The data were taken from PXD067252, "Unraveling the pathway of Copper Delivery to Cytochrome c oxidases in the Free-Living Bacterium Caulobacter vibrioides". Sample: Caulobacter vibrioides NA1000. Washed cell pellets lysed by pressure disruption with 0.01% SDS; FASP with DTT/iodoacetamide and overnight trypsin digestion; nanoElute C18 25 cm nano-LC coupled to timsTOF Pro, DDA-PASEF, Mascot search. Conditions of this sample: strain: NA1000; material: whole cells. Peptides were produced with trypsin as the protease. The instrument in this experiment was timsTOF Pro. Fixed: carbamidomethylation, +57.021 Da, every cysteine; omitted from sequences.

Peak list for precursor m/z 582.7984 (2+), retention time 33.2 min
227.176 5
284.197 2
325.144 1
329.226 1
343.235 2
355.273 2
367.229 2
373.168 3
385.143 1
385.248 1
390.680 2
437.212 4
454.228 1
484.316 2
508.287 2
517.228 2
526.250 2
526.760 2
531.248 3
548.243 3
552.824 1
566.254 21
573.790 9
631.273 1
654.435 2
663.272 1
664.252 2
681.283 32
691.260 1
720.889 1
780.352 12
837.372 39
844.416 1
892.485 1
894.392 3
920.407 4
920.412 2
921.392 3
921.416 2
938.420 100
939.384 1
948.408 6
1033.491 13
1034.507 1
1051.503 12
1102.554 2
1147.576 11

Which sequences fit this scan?
ILTGVDEFDR
How sure: 0.99

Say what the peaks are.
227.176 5 b2
284.197 2 ?
325.144 1 ?
329.226 1 ?
343.235 2 ?
355.273 2 ?
367.229 2 b4-H2O
373.168 3 int(TGVD)
385.143 1 ?
385.248 1 b4
390.680 2 y6^2
437.212 4 y3
454.228 1 ?
484.316 2 b5
508.287 2 ?
517.228 2 ?
526.250 2 y9^2
526.760 2 ?
531.248 3 ?
548.243 3 y4-H2O
552.824 1 ?
566.254 21 y4
573.790 9 precursor-H2O^2
631.273 1 ?
654.435 2 ?
663.272 1 y5-H2O
664.252 2 y5-NH3
681.283 32 y5
691.260 1 ?
720.889 1 ?
780.352 12 y6
837.372 39 y7
844.416 1 ?
892.485 1 ?
894.392 3 ?
920.407 4 ?
920.412 2 y8-H2O
921.392 3 y8-NH3
921.416 2 ?
938.420 100 y8
939.384 1 ?
948.408 6 ?
1033.491 13 y9-H2O
1034.507 1 ?
1051.503 12 y9
1102.554 2 ?
1147.576 11 ?

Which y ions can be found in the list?
y3, y4, y5, y6, y7, y8 and y9.

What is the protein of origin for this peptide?
DNA repair protein RadA (radA, A0A0H3C7A4), residues 71 to 80.

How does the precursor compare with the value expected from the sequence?
Using the theoretical m/z of 582.7984, one obtains an error of 0.0 ppm.

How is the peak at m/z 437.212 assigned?
m/z: 437.212 | Ion: y3 | Description: the last 3 residues (FDR), charge 1+